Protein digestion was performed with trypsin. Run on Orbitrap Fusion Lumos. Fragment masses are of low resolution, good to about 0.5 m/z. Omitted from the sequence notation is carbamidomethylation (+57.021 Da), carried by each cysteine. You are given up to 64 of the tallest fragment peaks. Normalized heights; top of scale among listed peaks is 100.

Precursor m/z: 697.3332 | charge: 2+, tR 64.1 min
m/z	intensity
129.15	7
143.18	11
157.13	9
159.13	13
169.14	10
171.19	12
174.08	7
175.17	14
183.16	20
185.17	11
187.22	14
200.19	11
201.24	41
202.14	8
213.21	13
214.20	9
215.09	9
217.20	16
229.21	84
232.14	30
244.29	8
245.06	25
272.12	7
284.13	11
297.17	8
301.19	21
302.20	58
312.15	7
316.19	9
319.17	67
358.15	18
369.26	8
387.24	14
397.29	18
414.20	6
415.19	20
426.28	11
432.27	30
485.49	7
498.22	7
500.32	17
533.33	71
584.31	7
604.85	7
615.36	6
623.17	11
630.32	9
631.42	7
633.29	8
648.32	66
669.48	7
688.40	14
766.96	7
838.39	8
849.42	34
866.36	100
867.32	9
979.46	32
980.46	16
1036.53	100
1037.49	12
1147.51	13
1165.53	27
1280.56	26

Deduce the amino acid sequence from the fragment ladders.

Charge 2+ and m/z 697.3332 put the neutral mass of the precursor at 1392.652 Da.

Start at 19.018 (water plus a proton) and follow the y series from the C-terminus:
y1 175.17: +156.15 = R
y2 232.14: +56.97 = G
y3 319.17: +87.03 = S
y4 432.27: +113.10 = L/I
y5 533.33: +101.06 = T
y6 648.32: +114.99 = D
y 866.36: +218.04 = perhaps A + F, or A + M(+15.99), or M + S (order unknown)
y 979.46: +113.10 = L/I
y 1036.53: +57.07 = G
y 1165.53: +129.00 = E
y 1280.56: +115.03 = D
Subtracting the last y ion from MH+: 113.10 = L/I

b series, read from the N-terminus, starting from a proton (1.007):
b2 229.21: +228.20 = perhaps D + L/I, or E + V, or M + P, or N + N (order unknown)
b3 358.15: +128.94 = E
b4 415.19: +57.04 = G

Result: LDEGL{218.04}DTLSGR, incomplete where a mass is shown. Each L may be isoleucine.

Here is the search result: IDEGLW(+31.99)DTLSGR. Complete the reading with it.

W(+31.99) weighs 218.069, for the gap of 218.04.
Its calculated mass is 1392.652 Da, and the precursor gives 1392.652.

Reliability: high
Ions assigned: 157.13 y1-H2O, 175.17 y1, 201.24 a2, 229.21 b2, 232.14 y2, 301.19 y3-H2O, 319.17 y3, 358.15 b3, 387.24 a4, 397.29 b4-H2O, 414.20 y4-H2O, 415.19 b4, 432.27 y4, 500.32 a5, 533.33 y5, 630.32 y6-H2O, 648.32 y6, 688.40 parent-H2O++, 849.42 y7-NH3, 866.36 y7, 867.32 y7 M+1, 979.46 y8, 980.46 y8 M+1, 1036.53 y9, 1037.49 y9 M+1, 1147.51 y10-H2O, 1165.53 y10, 1280.56 y11